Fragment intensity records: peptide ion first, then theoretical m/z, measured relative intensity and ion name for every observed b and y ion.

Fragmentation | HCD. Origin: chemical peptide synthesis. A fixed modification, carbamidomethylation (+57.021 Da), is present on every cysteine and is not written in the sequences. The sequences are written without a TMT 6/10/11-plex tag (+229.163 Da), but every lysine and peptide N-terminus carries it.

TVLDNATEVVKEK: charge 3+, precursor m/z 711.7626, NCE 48
331.218(100) b(1)
376.276(46) y(1)
430.286(70) b(2)
431.792(4) y(3)^2
481.326(7) y(4)^2
505.318(30) y(2)
530.860(3) y(5)^2
543.370(35) b(3)
658.397(75) b(4)
772.440(36) b(5)
843.477(16) b(6)
862.576(12) y(3)
944.525(8) b(7)
961.645(6) y(4)
1073.568(12) b(8)

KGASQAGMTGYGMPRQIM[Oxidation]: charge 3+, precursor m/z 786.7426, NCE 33
166.053(13) y(1)
279.137(4) y(2)
294.218(4) b(1)^2
322.728(3) b(2)^2
358.247(11) b(3)^2
401.763(18) b(4)^2
465.792(66) b(5)^2
501.311(51) b(6)^2
529.822(100) b(7)^2
587.428(9) b(1)
595.342(58) b(8)^2
645.866(34) b(9)^2
660.350(23) y(5)
674.376(36) b(10)^2
755.908(22) b(11)^2
784.419(65) b(12)^2
791.390(5) y(6)
802.519(6) b(4)
848.412(15) y(7)
849.939(16) b(13)^2
930.577(5) b(5)
976.516(4) b(15)^2
1001.614(5) b(6)
1011.475(5) y(8)
1058.636(7) b(7)
1169.544(13) y(10)
1189.676(4) b(8)
1357.606(6) y(12)
1428.643(3) y(13)

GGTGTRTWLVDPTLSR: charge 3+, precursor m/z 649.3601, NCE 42
175.119(34) y(1)
262.151(7) y(2)
287.192(3) b(1)
344.213(3) b(2)
375.235(3) y(3)
380.219(9) b(6)^2
430.743(3) b(7)^2
445.261(5) b(3)
476.283(3) y(4)
502.282(7) b(4)
523.783(6) b(8)^2
573.336(100) y(5)
580.325(11) b(9)^2
603.330(4) b(5)
629.859(6) b(10)^2
687.372(33) b(11)^2
688.362(12) y(6)
786.423(1) b(13)^2
787.431(3) y(7)
900.515(2) y(8)
1086.594(1) y(9)

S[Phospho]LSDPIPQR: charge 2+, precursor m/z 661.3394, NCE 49
175.119(65) y(1)
303.178(5) y(2)
397.169(6) b(1)
400.230(57) y(3)
513.314(10) y(4)
610.367(100) y(5)
712.312(5) b(4)

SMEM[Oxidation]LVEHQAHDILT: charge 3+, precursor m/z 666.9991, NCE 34
120.066(6) y(1)
233.150(16) y(2)
448.243(9) b(2)
577.285(19) b(3)
601.791(6) b(8)^2
665.820(19) b(9)^2
701.339(44) b(10)^2
724.321(28) b(4)
769.868(9) b(11)^2
827.382(100) b(12)^2
837.405(28) b(5)
883.924(19) b(13)^2
936.473(9) b(6)
1065.516(9) b(7)

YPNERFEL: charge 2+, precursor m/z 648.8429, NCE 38
132.102(6) y(1)
261.145(2) y(2)
393.234(100) b(1)
408.213(2) y(3)
445.240(40) b(5)^2
452.730(2) y(7)^2
490.286(2) b(2)
518.774(4) b(6)^2
564.314(23) y(4)
583.296(26) b(7)^2
604.329(23) b(3)
693.357(5) y(5)
733.372(23) b(4)
807.400(2) y(6)
904.452(83) y(7)

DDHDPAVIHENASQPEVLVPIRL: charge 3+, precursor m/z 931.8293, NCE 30
345.197(18) b(1)
440.704(41) b(6)^2
460.224(24) b(2)
490.238(47) b(7)^2
498.340(59) y(4)
546.780(12) b(8)^2
615.309(35) b(9)^2
679.831(53) b(10)^2
712.310(100) b(4)
736.852(41) b(11)^2
772.371(35) b(12)^2
815.887(18) b(13)^2
851.468(24) y(15)^2
879.916(53) b(14)^2
880.400(53) b(6)
979.468(29) b(7)
1035.656(76) y(9)
1041.589(41) y(19)^2
1092.552(24) b(8)
1099.040(18) b(18)^2
1148.574(18) b(19)^2
1250.747(24) y(11)
1435.827(24) y(13)
1564.869(18) y(14)
1701.928(18) y(15)

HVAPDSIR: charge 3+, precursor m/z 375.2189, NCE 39
175.119(18) y(1)
184.118(10) b(1)^2
233.652(2) b(2)^2
288.203(2) y(2)
294.161(6) y(5)^2
367.229(100) b(1)
375.235(30) y(3)
466.298(16) b(2)
490.262(21) y(4)
537.335(4) b(3)
587.315(20) y(5)
658.352(2) y(6)